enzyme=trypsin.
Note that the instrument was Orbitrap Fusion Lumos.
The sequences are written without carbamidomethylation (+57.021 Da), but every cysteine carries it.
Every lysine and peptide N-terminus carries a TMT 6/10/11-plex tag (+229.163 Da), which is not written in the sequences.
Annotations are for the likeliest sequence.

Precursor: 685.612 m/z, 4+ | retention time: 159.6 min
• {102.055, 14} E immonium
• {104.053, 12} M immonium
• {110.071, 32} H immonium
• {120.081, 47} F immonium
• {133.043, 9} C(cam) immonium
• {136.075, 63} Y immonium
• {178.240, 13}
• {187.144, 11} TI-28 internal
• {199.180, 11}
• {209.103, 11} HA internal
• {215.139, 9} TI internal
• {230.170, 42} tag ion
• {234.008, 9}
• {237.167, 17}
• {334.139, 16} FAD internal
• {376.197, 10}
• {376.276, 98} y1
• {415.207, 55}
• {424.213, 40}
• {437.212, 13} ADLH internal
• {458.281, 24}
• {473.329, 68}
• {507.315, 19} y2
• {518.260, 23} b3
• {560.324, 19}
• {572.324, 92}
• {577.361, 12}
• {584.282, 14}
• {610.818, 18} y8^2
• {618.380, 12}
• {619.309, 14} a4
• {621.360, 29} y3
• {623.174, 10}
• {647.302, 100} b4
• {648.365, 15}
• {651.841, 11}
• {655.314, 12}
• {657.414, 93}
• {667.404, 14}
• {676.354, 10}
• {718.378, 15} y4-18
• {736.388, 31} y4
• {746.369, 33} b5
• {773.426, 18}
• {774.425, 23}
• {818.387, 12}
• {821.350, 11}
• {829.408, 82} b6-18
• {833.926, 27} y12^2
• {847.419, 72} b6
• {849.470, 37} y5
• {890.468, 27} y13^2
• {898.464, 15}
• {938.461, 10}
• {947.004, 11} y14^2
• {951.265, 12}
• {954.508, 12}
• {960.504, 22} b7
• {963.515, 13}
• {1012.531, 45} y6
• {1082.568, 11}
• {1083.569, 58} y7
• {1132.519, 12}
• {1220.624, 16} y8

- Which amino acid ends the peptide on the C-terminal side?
  K, that is, lysine.

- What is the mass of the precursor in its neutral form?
  2738.419 Da, obtained as 4 × (m/z − 1.00728).

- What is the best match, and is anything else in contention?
  AGCEVTILFADLHAYLDNMK
Confidence: very high

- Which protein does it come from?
  Tyrosine--tRNA ligase (YARS1, A0ABI8AN20), residues 101 to 120.

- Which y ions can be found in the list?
  y1, y2, y3, y4, y5, y6, y7, y8, y12, y13 and y14.

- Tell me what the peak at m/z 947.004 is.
  The m/z 947.004 peak is y14^2, meaning the last 14 residues (ILFADLHAYLDNMK), charge 2+.